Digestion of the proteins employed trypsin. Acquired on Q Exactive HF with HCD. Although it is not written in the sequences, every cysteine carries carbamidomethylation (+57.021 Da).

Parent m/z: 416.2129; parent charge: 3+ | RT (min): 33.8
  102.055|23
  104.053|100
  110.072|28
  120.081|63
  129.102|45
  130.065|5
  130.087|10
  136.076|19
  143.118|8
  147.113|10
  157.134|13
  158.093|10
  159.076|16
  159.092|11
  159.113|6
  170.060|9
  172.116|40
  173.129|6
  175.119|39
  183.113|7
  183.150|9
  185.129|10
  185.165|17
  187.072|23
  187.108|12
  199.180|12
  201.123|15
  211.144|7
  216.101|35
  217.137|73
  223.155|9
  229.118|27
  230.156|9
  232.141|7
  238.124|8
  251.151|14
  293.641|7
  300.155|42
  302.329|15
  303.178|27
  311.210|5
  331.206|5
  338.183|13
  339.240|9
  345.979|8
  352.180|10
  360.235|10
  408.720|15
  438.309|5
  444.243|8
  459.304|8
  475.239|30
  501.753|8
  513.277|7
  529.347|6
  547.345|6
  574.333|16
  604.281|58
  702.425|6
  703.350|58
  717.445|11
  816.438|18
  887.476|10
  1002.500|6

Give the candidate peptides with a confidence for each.
MLDALVEHYR - 99%

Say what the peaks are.
102.055	immonium E
104.053	immonium M
110.072	immonium H
136.076	immonium Y
157.134	int(AL-CO)
158.093	y1-NH3
159.076	int(DA-CO)
175.119	y1
185.129	int(AL)
187.072	int(DA)
201.123	int(LD-CO)
217.137	a2
229.118	int(LD)
238.124	y3(2+)
293.641	y4-H2O(2+)
300.155	int(LDA)
338.183	y2
352.180	y5(2+)
408.720	y6(2+)
444.243	y7(2+)
475.239	y3
501.753	y8(2+)
604.281	y4
703.350	y5
816.438	y6
887.476	y7
1002.500	y8